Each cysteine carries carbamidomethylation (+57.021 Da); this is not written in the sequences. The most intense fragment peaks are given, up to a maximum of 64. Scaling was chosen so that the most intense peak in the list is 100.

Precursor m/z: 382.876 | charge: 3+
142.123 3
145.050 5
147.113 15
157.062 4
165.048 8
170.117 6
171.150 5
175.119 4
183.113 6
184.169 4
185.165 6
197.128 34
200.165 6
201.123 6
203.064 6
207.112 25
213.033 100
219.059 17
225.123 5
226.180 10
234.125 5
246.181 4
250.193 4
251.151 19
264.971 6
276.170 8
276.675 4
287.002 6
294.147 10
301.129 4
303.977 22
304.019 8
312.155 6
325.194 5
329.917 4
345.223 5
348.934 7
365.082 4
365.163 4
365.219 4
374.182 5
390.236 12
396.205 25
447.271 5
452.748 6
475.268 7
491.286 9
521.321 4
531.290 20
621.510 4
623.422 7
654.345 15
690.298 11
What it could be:
1) ELLHYTGSVK [99%]
Chemical formula: C52H83N13O16
Calculated mass: 1145.6081 Da
Source protein: L-threonine ammonia-lyase (LOC100331665, A0AC58H3C9)
Residues: 304-313
Precursor neutral mass: 1145.606 Da
Peak assignments:
142.123 3 unknown
145.050 5 unknown
147.113 15 y1
157.062 4 unknown
165.048 8 unknown
170.117 6 unknown
171.150 5 unknown
175.119 4 unknown
183.113 6 unknown
184.169 4 unknown
185.165 6 unknown
197.128 34 unknown
200.165 6 unknown
201.123 6 unknown
203.064 6 unknown
207.112 25 unknown
213.033 100 unknown
219.059 17 unknown
225.123 5 b2-H2O
226.180 10 unknown
234.125 5 unknown
246.181 4 y2
250.193 4 unknown
251.151 19 unknown
264.971 6 unknown
276.170 8 unknown
276.675 4 unknown
287.002 6 unknown
294.147 10 unknown
301.129 4 unknown
303.977 22 unknown
304.019 8 unknown
312.155 6 unknown
325.194 5 unknown
329.917 4 unknown
345.223 5 unknown
348.934 7 unknown
365.082 4 unknown
365.163 4 unknown
365.219 4 unknown
374.182 5 unknown
390.236 12 y4
396.205 25 y7^2+
447.271 5 unknown
452.748 6 y8^2+
475.268 7 b4-H2O
491.286 9 y5
521.321 4 unknown
531.290 20 unknown
621.510 4 unknown
623.422 7 unknown
654.345 15 y6
690.298 11 unknown

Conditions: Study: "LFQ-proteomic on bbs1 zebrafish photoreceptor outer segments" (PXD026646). Sample species: Danio rerio. Conditions of this sample: material: photoreceptor outer segments (retina); genotype: wild type sibling; time: adult, 5 months; extract: sucrose gradient enriched outer segments. Protein cleavage by trypsin. Data were collected with HCD fragmentation on Q Exactive HF.